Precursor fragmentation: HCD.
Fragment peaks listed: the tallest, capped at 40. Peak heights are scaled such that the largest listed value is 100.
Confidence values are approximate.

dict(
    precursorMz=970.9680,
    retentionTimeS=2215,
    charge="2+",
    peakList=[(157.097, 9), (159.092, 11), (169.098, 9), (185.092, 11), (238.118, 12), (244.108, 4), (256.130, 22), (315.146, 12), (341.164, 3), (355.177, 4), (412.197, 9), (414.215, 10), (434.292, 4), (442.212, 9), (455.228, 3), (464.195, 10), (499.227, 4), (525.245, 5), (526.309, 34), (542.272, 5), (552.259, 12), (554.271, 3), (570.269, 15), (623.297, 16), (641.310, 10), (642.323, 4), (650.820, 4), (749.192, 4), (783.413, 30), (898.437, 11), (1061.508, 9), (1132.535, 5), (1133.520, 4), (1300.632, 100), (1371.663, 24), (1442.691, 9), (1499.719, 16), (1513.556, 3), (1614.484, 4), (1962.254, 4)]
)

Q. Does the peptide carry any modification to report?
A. Nope.

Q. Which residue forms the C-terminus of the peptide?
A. R, arginine.

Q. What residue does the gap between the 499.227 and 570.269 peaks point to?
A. A difference of 71.042 is observed; it matches alanine (A), residue mass 71.037.

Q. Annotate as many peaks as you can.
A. 157.097 = a2+, 159.092 = imm W, 169.098 = internal PA, 185.092 = b2+, 238.118 = b3-H2O+, 244.108 = internal WG, 256.130 = b3+, 315.146 = internal AWG, 355.177 = internal PAW, 412.197 = internal PAWG, 414.215 = a4+, 442.212 = b4+, 499.227 = b5+, 526.309 = y4+, 542.272 = a6+, 552.259 = b6-H2O+, 554.271 = internal PAWGAA, 570.269 = b6+, 623.297 = b7-H2O+, 641.310 = b7+, 650.820 = y12++, 783.413 = y7+, 898.437 = y8+, 1061.508 = y9+, 1132.535 = y10+, 1300.632 = y12+, 1371.663 = y13+, 1442.691 = y14+, 1499.719 = y15+

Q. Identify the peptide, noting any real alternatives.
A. SPAWGAAPAAYDAADTHLR (0.99)

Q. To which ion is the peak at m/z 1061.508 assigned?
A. Ion y9+ is the peak at m/z 1061.508: the last 9 residues (YDAADTHLR), charge 1+.